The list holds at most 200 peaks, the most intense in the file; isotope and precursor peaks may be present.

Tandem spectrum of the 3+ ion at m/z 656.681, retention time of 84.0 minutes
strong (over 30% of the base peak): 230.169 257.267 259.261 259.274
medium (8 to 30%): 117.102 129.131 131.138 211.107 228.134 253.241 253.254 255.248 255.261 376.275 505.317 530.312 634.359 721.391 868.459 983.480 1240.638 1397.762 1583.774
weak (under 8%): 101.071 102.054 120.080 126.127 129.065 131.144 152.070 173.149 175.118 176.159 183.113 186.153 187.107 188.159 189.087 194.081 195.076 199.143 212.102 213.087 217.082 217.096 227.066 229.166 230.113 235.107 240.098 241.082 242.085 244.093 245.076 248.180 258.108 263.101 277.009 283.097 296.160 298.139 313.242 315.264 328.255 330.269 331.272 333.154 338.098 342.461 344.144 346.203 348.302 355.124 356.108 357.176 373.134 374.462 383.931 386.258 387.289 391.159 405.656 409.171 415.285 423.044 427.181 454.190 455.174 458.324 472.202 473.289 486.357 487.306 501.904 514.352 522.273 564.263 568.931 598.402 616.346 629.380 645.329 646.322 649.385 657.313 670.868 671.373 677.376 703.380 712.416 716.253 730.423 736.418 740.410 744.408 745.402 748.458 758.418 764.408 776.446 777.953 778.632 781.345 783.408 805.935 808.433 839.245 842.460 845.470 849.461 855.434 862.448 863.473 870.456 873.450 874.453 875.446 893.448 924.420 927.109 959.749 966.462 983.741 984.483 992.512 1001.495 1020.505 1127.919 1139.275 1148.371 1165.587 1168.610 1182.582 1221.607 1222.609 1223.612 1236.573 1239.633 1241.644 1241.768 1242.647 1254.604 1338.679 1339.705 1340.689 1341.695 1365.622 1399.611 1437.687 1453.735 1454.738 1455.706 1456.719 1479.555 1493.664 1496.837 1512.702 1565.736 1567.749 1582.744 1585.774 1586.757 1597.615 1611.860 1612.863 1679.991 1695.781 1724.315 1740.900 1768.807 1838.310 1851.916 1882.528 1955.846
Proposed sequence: VQEDVGK[TMT6plex]DFSEEK[TMT6plex], probability 0.99
Chemical formula: C80[13C]8H140N18[15N]2O30
Theoretical neutral mass: 1967.0253 Da
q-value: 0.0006
Assigned peaks: 101.071 = imm(Q), 102.054 = imm(E), 120.080 = imm(F), 126.127 = reporter, 129.131 = reporter, 131.138 = reporter, 131.144 = reporter, 211.107 = b2-NH3, 228.134 = b2, 230.169 = cleaved tag, 344.144 = int. EDV, 355.124 = int. QED-H2O, 357.176 = b3, 373.134 = int. QED, 376.275 = y1, 454.190 = b4-H2O, 455.174 = b4-NH3, 472.202 = b4, 487.306 = y2-H2O, 505.317 = y2, 514.352 = int. VGK[TMT6plex], 530.312 = int. GK[TMT6plex]D, 616.346 = y3-H2O, 629.380 = int. DVGK[TMT6plex], 634.359 = y3, 677.376 = int. GK[TMT6plex]DF, 703.380 = y4-H2O, 721.391 = y4, 740.410 = y9-NH3^2, 862.448 = y11-NH3^2, 868.459 = y5, 966.462 = y6-NH3, 983.480 = y6, 984.483 = y6+i, 1397.762 = y8, 1496.837 = y9, 1611.860 = y10, 1612.863 = y10+i, 1740.900 = y11

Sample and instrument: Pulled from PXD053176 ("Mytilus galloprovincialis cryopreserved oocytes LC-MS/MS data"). Sample species: Mytilus galloprovincialis. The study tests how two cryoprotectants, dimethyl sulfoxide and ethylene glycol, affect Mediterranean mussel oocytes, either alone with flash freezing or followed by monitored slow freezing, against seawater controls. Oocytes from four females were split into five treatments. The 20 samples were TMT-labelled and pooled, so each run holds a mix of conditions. Conditions of this sample: material: oocytes; multiplexed conditions: seawater control, DMSO 1.5 M, ethylene glycol 1.5 M, each cryoprotectant with flash freezing or monitored slow freezing; fraction: 1. Proteins were cut into peptides with trypsin. The spectra were recorded on LTQ Orbitrap Elite.